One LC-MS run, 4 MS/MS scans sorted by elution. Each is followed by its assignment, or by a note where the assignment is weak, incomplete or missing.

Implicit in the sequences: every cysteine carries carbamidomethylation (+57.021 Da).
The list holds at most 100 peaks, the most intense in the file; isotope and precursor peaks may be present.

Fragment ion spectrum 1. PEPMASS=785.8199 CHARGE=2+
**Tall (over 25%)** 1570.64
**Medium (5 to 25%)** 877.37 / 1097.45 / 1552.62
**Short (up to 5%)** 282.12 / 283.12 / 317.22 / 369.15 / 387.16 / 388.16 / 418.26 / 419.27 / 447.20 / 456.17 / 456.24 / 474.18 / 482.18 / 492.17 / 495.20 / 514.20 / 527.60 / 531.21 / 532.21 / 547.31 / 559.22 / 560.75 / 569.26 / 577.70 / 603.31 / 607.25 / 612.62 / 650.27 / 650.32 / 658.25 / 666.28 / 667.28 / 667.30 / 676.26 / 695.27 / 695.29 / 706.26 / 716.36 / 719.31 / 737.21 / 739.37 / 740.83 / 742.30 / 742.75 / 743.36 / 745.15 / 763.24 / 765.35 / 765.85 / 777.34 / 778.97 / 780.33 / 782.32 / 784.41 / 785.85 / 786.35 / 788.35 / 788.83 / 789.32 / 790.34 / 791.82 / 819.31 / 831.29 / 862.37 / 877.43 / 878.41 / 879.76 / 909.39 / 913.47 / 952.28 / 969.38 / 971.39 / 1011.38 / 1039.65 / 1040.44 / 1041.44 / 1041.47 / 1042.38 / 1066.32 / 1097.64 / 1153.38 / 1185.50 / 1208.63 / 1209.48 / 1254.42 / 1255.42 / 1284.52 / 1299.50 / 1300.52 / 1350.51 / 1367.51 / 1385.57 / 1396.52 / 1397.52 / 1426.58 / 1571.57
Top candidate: SPSDSGYSY(+79.97)ETIGK (95%)
Mass error: +1.0 ppm
Bonds covered: 11 of 13
Protein match: Microtubule-associated protein 1B (MAP1B, P46821)
Identified fragments: 1570.64 = p; 877.37 = y(7); 1097.45 = y(9); 742.30 = y(13)++; 474.18 = b(5); 456.17 = b(5)-H2O; 790.34 = y(6); 387.16 = b(4); 1040.44 = y(8); 1367.51 = b(12); 650.27 = y(11)++; 676.26 = b(7)-H2O; 317.22 = y(3); 531.21 = b(6); 1299.50 = y(11); 418.26 = y(4); 1153.38 = b(10); 547.31 = y(5); 1254.42 = b(11); 1255.42 = b(11) iso1

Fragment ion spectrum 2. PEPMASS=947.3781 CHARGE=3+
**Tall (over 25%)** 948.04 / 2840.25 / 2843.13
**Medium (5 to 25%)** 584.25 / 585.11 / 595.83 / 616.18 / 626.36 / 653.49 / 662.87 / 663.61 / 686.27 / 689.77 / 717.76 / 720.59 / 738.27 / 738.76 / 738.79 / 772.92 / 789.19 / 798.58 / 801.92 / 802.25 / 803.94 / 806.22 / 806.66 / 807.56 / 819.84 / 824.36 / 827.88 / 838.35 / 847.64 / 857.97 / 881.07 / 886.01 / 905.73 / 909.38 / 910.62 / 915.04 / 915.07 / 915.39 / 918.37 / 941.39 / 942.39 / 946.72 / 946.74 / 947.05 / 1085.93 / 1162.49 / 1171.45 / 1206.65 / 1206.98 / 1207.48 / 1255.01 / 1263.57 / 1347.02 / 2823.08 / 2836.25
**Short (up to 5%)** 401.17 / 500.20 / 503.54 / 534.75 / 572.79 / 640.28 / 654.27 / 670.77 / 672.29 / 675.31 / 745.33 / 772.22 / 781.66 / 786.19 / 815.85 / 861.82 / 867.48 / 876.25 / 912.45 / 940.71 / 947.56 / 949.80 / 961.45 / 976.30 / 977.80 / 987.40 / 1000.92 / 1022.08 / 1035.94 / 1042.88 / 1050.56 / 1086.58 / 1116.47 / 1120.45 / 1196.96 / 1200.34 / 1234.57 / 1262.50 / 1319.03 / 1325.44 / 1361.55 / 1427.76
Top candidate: SPDEATAADQESEDDLS(+79.97)ASRTS(+79.97)LER (25%); alternatively SPDEATAADQESEDDLSAS(+79.97)RTS(+79.97)LER (20%); alternatively SPDEATAADQESEDDLS(+79.97)AS(+79.97)RTSLER (10%); alternatively SPDEATAADQESEDDLSASRT(+79.97)S(+79.97)LER (10%)
Identified fragments under the best match: 941.39 = p-H2O+++; 824.36 = y(6)-NH3; 918.37 = y(24)+++; 819.84 = y(13)++; 584.25 = y(4); 500.20 = b(5); 640.28 = y(10)++; 1262.50 = y(10)-NH3; 1035.94 = y(18)-H3PO4++; 1120.45 = y(19)++; 534.75 = y(9)-H3PO4++; 672.29 = b(7); 654.27 = b(7)-H2O

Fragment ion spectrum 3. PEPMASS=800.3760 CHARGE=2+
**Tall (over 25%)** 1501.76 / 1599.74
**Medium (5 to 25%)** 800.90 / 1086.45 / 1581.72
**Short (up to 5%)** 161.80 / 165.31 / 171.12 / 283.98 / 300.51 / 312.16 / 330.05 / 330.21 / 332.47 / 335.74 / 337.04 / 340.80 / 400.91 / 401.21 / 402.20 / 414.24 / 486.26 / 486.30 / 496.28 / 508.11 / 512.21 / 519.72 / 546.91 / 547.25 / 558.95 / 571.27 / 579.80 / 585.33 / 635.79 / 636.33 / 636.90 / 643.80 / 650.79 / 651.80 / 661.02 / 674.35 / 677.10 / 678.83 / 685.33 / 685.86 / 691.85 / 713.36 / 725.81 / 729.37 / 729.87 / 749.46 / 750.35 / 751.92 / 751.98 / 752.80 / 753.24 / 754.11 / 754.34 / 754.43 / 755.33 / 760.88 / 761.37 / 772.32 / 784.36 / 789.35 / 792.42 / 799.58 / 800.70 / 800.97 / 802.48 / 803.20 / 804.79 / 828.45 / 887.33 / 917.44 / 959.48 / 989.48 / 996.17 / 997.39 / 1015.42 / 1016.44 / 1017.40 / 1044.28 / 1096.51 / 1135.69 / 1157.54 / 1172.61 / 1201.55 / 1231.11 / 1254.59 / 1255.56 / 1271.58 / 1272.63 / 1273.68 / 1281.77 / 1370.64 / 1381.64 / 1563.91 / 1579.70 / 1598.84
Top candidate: TEVALAKDMES(+79.97)PTK (80%); alternatively TEVALAKDMESPT(+79.97)K (15%)
Protein match: Microtubule-associated protein 4 (MAP4, P27816)
Identified fragments under the best match: 1599.74 = p; 1086.45 = y(9); 585.33 = b(6); 685.33 = y(12)++; 959.48 = b(9); 1015.42 = y(8); 414.24 = y(4)-H3PO4; 401.21 = b(4); 635.79 = y(11)++; 887.33 = y(7); 512.21 = y(4); 636.33 = y(12)-H3PO4++; 789.35 = y(7)-H3PO4; 1157.54 = b(11)-H3PO4; 997.39 = y(8)-H2O; 312.16 = b(3)-H2O; 1172.61 = y(11)-H3PO4; 496.28 = b(5)-H2O; 1254.59 = b(12)-H3PO4; 917.44 = y(8)-H3PO4; 828.45 = b(8)

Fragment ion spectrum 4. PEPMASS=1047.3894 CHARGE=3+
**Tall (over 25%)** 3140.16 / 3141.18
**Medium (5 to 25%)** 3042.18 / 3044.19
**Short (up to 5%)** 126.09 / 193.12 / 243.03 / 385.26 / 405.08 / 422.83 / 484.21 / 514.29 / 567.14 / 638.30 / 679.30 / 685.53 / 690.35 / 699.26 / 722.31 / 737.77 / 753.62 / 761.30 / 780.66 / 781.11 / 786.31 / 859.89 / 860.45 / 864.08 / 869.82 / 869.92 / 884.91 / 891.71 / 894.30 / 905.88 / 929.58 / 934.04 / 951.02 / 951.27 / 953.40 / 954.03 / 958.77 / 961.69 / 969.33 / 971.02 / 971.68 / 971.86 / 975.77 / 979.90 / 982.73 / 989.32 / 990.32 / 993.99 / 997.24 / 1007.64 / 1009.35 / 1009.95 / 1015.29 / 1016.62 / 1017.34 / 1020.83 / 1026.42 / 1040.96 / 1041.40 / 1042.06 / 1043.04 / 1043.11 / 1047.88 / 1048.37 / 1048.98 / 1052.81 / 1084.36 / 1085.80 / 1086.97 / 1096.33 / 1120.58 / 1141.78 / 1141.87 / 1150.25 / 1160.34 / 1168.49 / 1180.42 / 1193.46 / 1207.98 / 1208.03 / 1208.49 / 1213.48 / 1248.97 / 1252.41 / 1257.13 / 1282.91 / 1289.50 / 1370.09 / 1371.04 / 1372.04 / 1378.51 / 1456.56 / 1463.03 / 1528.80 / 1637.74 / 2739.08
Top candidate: S(+79.97)QSDLDDQHDYDS(+79.97)VASDEDTDQEPLR (15%); alternatively S(+79.97)QSDLDDQHDY(+79.97)DSVASDEDTDQEPLR (15%); alternatively SQS(+79.97)DLDDQHDYDS(+79.97)VASDEDTDQEPLR (5%); alternatively SQS(+79.97)DLDDQHDY(+79.97)DSVASDEDTDQEPLR (5%)
Identified fragments under the best match: 3140.16 = p; 3141.18 = p iso1; 1041.40 = p-H2O+++; 1371.04 = y(23)-NH3++; 1207.98 = y(20)++; 869.82 = b(15)-H3PO4++; 1084.36 = b(18)++; 1141.87 = b(19)++; 969.33 = b(8); 385.26 = y(3); 514.29 = y(4); 679.30 = y(12)-H2O++

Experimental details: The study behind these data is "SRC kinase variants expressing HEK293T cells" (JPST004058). The material is from Homo sapiens. Sample details: strain: HEK293T; material: cell lysate; extract: TiO2 phosphopeptide enrichment. Digested with trypsin.